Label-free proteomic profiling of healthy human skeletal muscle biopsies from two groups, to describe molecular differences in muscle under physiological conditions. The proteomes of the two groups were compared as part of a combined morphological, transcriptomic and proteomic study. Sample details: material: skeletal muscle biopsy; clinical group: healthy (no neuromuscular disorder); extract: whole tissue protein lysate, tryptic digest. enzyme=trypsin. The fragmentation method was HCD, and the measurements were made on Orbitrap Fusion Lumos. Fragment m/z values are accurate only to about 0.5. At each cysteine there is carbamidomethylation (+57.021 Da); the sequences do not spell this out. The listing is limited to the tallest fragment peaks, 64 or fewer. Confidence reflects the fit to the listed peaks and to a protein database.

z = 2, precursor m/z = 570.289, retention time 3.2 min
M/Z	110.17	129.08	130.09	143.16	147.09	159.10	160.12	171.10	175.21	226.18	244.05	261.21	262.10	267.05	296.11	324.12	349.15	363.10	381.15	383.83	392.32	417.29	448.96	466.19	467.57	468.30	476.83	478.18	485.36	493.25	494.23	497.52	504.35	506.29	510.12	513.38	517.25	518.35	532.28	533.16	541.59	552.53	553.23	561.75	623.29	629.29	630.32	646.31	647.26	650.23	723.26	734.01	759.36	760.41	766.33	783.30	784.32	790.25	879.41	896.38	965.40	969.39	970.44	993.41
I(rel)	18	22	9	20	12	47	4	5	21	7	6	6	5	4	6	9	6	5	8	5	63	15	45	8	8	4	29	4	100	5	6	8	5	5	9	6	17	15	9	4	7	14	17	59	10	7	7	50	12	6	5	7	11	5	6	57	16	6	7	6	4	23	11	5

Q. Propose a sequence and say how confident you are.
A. KSSSSLGSGSSR
Probability correct: 0.90
Other possibilities: none in contention

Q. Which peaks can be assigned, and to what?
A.
175.21 y1
244.05 y2-H2O
324.12 b7 2+
349.15 y3
493.25 y5
506.29 y11 2+
532.28 y6-H2O
629.29 b7-H2O
646.31 y7-NH3
965.40 b11
993.41 y11-H2O

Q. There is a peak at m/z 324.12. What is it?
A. The ion at m/z 324.12 is b7 2+, corresponding to the first 7 residues (KSSSSLG), charge 2+.

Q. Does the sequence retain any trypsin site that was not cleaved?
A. Number missed: 1, directly after K1.

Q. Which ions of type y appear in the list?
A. y1, y3, y5 and y11.

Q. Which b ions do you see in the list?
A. b7 and b11.